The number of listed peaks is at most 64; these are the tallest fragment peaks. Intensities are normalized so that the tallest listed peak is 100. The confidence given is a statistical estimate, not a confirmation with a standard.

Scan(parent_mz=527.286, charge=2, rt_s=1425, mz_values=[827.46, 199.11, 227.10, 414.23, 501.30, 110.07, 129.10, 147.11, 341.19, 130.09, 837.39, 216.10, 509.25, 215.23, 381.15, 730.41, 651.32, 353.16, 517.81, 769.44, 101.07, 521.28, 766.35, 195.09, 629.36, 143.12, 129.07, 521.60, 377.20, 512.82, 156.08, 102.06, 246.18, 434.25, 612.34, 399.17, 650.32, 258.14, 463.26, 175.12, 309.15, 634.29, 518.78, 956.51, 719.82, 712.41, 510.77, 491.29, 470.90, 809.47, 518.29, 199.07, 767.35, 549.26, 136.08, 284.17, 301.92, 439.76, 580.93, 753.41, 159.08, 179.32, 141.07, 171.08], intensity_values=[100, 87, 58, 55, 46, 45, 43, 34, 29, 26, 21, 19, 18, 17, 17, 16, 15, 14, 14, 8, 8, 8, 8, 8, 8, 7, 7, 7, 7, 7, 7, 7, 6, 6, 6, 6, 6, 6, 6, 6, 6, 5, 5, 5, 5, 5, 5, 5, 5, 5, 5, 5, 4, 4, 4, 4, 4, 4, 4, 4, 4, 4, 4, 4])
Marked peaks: 147.11 y1, 246.18 y2, 501.30 y5, 629.36 y6, 730.41 y7, 827.46 y8, 414.23 y8++, 956.51 y9, 227.10 b2, 650.32 b6, 129.10 y1-H2O, 130.09 y1-NH3, 612.34 y6-NH3, 712.41 y7-H2O, 199.11 a2, 518.78 parent-NH3++, 141.07 internal-GT-H2O, 159.08 internal-GT, 101.07 immonium Q, 102.06 immonium E
Assignment: PEPTQPGTVK
Reliability: 0.99
Elemental formula: C46H76N12O16 | Matched intensity: 57% | Bond coverage: 8 of 9 | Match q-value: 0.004 | Precursor neutral mass: 1052.557 Da | Peptide ends: one end was not made by the enzyme | Order not fixed by the main ion series: G7-T8

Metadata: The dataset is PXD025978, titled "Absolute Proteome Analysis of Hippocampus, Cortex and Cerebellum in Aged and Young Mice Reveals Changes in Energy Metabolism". The sample under study is from Mus musculus. Label-free total protein approach proteomics comparing young (1 month) and aged (22 month) mouse brains. Hippocampus, frontal cortex and cerebellum from five animals per age group were analysed to assess age-related changes in energy metabolism and neurotransmission proteins. Sample details: strain: C57BL/10J; extract: SDS lysate, MED FASP LysC and trypsin digest. The protein sample was treated with trypsin for digestion. Note that the data were acquired on Q Exactive HF with HCD fragmentation.